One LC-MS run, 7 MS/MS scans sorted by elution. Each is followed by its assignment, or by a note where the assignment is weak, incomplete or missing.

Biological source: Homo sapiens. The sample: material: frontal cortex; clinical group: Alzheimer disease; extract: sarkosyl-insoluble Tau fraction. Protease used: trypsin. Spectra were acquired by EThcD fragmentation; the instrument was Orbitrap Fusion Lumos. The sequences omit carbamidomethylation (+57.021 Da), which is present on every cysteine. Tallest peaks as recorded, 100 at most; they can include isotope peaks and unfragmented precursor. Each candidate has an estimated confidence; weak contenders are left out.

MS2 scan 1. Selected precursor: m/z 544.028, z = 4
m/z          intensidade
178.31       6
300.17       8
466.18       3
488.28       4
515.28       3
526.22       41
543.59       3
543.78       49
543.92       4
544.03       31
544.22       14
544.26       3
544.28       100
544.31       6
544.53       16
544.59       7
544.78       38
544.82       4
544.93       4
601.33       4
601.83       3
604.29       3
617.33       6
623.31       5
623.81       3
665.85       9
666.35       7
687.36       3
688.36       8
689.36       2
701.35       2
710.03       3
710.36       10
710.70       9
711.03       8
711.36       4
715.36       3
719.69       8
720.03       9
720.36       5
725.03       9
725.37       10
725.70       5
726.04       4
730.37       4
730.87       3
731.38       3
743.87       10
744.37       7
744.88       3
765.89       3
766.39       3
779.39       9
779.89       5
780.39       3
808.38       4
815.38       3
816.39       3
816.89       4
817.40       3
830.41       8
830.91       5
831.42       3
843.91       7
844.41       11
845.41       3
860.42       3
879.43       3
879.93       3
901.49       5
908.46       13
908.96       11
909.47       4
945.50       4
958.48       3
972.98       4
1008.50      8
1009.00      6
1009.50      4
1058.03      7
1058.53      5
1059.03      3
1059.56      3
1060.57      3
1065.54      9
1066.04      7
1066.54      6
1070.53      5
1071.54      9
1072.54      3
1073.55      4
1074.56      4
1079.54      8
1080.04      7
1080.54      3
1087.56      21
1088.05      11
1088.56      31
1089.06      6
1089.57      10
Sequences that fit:
- SLAQAEAEKQKEEAEREAR (0.99)
Marked peaks: 488.28: c(5)+, 515.28: z(4)+, 544.03: precursor++++, 601.33: c(11)++, 601.83: c(11)++ iso1, 617.33: c(6)+, 623.31: y(10)++, 623.81: y(10)++ iso1, 665.85: c(12)++, 666.35: c(12)++ iso1, 687.36: y(11)++, 688.36: c(7)+, 689.36: c(7)+ iso1, 725.03: precursor+++, 725.37: precursor+++ iso1, 725.70: precursor+++ iso2, 726.04: precursor+++ iso3, 730.37: c(13)++, 730.87: c(13)++ iso1, 731.38: y(6)+, 743.87: z(12)++, 744.37: z(12)++ iso1, 744.88: z(12)++ iso2, 765.89: c(14)++, 766.39: c(14)++ iso1, 779.39: z(13)++, 779.89: z(13)++ iso1, 780.39: z(13)++ iso2, 817.40: c(8)+, 830.41: c(15)++, 830.91: c(15)++ iso1, 831.42: c(15)++ iso2, 843.91: z(14)++, 844.41: z(7)+, 845.41: z(7)+H+, 860.42: y(7)+, 879.43: z(15)++, 879.93: z(15)++ iso1, 908.46: c(16)++, 908.96: c(16)++ iso1, 909.47: c(16)++ iso2, 945.50: c(9)+, 972.98: c(17)++, 1008.50: c(18)++, 1009.00: c(18)++ iso1, 1009.50: c(18)++ iso2

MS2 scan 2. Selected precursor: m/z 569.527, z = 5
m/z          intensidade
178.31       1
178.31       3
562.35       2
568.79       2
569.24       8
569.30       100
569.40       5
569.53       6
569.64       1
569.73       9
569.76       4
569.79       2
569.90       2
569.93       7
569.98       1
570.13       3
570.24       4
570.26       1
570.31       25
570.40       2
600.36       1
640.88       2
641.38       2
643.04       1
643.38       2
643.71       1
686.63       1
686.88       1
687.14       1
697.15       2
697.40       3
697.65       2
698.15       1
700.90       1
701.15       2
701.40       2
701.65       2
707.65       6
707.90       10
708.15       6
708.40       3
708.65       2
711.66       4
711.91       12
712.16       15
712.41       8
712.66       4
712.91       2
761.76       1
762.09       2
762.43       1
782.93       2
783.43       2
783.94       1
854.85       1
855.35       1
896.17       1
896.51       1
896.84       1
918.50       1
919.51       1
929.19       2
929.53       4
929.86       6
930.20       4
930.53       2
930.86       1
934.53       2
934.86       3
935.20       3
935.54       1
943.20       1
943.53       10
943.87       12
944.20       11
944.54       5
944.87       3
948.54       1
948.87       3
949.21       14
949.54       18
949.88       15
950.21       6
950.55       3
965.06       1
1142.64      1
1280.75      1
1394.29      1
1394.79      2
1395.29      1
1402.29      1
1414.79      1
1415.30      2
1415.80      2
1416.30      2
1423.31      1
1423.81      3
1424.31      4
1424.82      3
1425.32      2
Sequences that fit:
- RPPPPRPVAPPTRPAPPQRPPPPSGAR (0.90)
Marked peaks: 562.35: c(5)+, 569.30: z(6)+H+, 569.53: precursor^5, 569.73: precursor^5 iso1, 600.36: c(17)+++, 640.88: c(12)++, 641.38: c(12)++ iso1, 643.04: c(18)+++, 643.38: c(18)+++ iso1, 643.71: c(18)+++ iso2, 711.66: precursor++++, 761.76: z(22)+++, 762.09: z(22)+++ iso1, 762.43: z(22)+++ iso2, 782.93: z(15)++, 783.43: z(15)++ iso1, 783.94: z(15)++ iso2, 896.17: c(26)+++, 896.51: c(26)+++ iso1, 896.84: c(26)+++ iso2, 918.50: z(9)+, 919.51: z(9)+H+, 948.54: precursor+++, 1280.75: c(12)+

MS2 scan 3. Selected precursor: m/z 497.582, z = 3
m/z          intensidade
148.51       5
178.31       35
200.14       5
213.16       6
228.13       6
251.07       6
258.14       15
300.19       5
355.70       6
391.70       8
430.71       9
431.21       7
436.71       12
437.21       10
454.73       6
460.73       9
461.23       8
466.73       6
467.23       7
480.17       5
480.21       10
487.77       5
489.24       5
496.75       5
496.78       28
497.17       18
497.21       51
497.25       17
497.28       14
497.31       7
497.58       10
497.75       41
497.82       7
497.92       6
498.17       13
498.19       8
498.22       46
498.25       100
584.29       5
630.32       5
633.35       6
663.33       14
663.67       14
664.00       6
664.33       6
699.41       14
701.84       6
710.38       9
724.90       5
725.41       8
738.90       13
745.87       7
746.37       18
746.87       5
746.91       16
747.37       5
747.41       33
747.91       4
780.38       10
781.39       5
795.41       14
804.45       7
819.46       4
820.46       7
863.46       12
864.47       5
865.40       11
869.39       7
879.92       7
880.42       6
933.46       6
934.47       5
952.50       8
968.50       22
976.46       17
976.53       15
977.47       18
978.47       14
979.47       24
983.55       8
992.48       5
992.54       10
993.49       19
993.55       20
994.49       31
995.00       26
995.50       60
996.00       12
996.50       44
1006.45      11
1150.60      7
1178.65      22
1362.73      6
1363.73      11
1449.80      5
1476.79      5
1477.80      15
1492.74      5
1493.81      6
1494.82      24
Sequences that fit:
- KMFDLETNEHVK (0.80)
Marked peaks: 497.58: precursor+++, 497.92: precursor+++ iso1, 745.87: precursor++, 780.38: c(6)-H+, 781.39: c(6)-H+ iso1, 865.40: b(7)+

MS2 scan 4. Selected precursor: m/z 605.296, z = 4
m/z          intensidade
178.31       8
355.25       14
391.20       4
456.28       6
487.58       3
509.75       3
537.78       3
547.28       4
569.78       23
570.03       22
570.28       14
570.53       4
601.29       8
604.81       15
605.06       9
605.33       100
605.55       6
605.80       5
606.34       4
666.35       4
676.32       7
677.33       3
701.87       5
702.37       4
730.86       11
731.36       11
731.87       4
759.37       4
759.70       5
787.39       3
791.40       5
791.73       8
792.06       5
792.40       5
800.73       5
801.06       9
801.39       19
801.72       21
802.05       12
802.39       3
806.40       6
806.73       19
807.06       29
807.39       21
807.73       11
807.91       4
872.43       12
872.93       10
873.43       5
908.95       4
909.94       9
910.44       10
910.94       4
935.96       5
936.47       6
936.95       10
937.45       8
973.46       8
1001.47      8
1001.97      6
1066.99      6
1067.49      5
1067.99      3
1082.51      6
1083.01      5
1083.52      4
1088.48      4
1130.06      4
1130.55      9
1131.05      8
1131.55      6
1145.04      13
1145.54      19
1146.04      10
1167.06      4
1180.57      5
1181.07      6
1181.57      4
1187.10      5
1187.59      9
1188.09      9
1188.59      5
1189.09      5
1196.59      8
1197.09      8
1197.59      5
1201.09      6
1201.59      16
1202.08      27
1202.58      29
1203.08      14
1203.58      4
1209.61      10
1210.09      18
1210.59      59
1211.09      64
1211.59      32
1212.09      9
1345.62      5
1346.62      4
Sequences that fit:
- AAPEASGTPSSDAVSRLEEEMRK (0.99)
Marked peaks: 537.78: z(8)++, 547.28: z(4)+, 569.78: y(21)++++, 570.03: y(21)++++ iso1, 570.28: y(21)++++ iso2, 570.53: y(21)++++ iso3, 601.29: c(7)+, 666.35: z(11)++, 676.32: z(5)+, 677.33: z(5)+H+, 759.37: y(21)+++, 759.70: y(21)+++ iso1, 806.73: precursor+++, 807.06: precursor+++ iso1, 807.39: precursor+++ iso2, 807.73: precursor+++ iso3, 872.43: c(18)++, 872.93: c(18)++ iso1, 873.43: c(18)++ iso2, 908.95: y(16)-H2O++, 909.94: z(16)++, 910.44: z(16)++ iso1, 910.94: z(16)++ iso2, 936.95: c(19)++, 937.45: c(19)++ iso1, 973.46: c(11)+, 1001.47: c(20)++, 1001.97: c(20)++ iso1, 1066.99: c(21)++, 1067.49: c(21)++ iso1, 1067.99: c(21)++ iso2, 1088.48: c(12)+, 1145.04: c(22)++, 1145.54: c(22)++ iso1, 1146.04: c(22)++ iso2, 1345.62: c(15)+, 1346.62: c(15)+ iso1

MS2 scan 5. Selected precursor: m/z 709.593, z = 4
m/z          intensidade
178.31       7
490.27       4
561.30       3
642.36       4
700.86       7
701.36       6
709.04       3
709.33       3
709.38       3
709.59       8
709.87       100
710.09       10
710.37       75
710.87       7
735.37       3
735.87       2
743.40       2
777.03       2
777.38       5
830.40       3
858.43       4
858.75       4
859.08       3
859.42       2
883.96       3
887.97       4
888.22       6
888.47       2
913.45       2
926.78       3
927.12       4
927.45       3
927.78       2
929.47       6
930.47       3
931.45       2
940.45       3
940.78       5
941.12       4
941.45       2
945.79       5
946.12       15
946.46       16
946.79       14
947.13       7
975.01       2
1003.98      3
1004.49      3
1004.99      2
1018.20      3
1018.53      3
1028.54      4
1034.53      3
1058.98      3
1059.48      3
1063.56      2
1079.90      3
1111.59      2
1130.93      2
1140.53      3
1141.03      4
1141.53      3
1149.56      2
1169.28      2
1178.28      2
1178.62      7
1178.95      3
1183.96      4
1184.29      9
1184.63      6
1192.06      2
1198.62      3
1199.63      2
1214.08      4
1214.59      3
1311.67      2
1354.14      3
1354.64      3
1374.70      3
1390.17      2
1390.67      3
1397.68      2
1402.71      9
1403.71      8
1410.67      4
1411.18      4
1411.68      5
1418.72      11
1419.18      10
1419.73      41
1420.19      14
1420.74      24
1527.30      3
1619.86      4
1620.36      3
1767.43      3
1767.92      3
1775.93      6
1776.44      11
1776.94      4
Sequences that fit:
- YVMLPVADQDQCIRHYEGSTVPEK (0.99)
Marked peaks: 709.59: precursor++++, 777.03: y(20)+++, 830.40: z(8)+, 945.79: precursor+++, 946.12: precursor+++ iso1, 946.46: precursor+++ iso2, 946.79: precursor+++ iso3, 1003.98: c(16)++, 1004.49: c(16)++ iso1, 1004.99: c(16)++ iso2, 1034.53: c(9)+, 1058.98: z(18)++, 1059.48: z(18)++ iso1, 1140.53: c(19)++, 1141.03: c(19)++ iso1, 1141.53: c(19)++ iso2, 1149.56: c(10)+
Likely also present: GFSVVADTPELQR (2+), giving 490.27: b(5)+, 561.30: b(6)+, 642.36: y(5)+, 743.40: y(6)+, 777.38: b(8)+, 929.47: y(8)+, 1028.54: y(9)+

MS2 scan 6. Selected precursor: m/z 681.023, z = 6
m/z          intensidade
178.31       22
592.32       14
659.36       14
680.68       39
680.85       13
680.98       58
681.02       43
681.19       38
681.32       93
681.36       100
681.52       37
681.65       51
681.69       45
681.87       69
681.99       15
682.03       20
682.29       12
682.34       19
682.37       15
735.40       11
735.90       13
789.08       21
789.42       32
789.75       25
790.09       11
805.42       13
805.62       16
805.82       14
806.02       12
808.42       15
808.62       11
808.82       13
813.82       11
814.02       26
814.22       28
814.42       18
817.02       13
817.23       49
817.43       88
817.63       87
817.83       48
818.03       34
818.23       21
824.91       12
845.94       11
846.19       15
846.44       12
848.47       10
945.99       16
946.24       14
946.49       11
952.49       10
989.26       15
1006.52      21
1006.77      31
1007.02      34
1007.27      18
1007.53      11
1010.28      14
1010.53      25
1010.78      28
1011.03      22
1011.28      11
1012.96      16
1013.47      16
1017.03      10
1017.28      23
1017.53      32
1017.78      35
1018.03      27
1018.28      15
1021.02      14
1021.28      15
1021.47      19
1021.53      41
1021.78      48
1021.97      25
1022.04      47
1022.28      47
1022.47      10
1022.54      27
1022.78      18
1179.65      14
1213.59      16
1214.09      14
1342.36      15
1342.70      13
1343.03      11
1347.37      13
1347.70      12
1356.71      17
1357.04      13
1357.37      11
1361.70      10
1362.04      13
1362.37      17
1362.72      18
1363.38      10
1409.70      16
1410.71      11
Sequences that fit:
- VADALTNAVAHVDDM(ox)PNALSALSDLHAHKLRVDPVNFK (0.90)
Marked peaks: 681.02: precursor^6, 681.19: precursor^6 iso1, 817.02: precursor^5, 817.23: precursor^5 iso1, 817.43: precursor^5 iso2, 817.63: precursor^5 iso3, 1021.02: precursor++++, 1021.28: precursor++++ iso1, 1021.53: precursor++++ iso2, 1021.78: precursor++++ iso3, 1179.65: c(12)+, 1409.70: c(14)+, 1410.71: c(14)+ iso1

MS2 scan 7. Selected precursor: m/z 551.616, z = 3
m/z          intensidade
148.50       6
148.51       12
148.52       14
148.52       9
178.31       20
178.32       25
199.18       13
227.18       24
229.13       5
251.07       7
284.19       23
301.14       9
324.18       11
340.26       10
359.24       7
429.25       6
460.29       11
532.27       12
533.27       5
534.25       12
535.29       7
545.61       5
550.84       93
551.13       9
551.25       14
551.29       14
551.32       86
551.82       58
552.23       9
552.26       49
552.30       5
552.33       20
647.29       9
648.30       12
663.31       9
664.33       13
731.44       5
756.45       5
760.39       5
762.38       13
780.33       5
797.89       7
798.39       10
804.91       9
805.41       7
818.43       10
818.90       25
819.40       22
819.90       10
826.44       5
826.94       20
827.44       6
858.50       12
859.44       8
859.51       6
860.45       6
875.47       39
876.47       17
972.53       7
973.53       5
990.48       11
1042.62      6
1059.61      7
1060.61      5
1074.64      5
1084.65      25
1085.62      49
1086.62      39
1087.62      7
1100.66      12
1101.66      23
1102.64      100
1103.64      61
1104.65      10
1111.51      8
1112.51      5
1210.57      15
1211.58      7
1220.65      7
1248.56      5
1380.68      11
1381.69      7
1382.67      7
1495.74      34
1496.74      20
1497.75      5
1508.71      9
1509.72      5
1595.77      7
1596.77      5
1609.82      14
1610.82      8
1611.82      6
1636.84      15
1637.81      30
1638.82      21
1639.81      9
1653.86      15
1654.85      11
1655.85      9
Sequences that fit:
- KFLEELLTTQCDR (0.90)
Marked peaks: 545.61: precursor-H2O+++, 780.33: y(6)+, 990.48: z(8)+, 1248.56: z(10)+, 1495.74: c(12)+, 1496.74: c(12)+ iso1, 1497.75: c(12)+ iso2, 1508.71: z(12)+, 1509.72: z(12)+H+